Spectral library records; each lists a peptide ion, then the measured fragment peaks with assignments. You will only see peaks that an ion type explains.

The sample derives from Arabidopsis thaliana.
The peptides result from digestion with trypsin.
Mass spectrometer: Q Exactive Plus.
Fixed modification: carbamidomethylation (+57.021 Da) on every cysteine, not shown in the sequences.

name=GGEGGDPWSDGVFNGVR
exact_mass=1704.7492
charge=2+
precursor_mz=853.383
120.0807 (18) <F immonium>,
159.0914 (10) <W immonium>,
175.1190 (23) <y1>,
187.0710 (10) <GE internal>,
230.0773 (7) <GGD internal>,
244.0924 (12) <b3>,
256.1442 (11) <PW-CO internal>,
272.1234 (7) <DGV internal>,
284.1385 (17) <PW internal>,
301.1168 (5) <b4>,
331.2097 (8) <y3>,
340.1236 (5) <b5-H2O>,
359.1200 (5) <EGGD internal>,
445.2534 (11) <y4>,
455.1513 (22) <b6-H2O>,
473.1641 (14) <b6>,
486.1998 (9) <DPWS internal>,
592.3173 (26) <y5>,
608.3038 (11) <y11-H2O²⁺>,
617.3030 (48) <y11²⁺>,
691.3838 (8) <y6>,
748.4069 (34) <y7>,
756.2949 (10) <b8>,
863.4358 (21) <y8>,
950.4667 (65) <y9>,
1136.5496 (24) <y10>,
1233.5999 (100) <y11>,
1348.6328 (7) <y12>
Confidence in the match: confident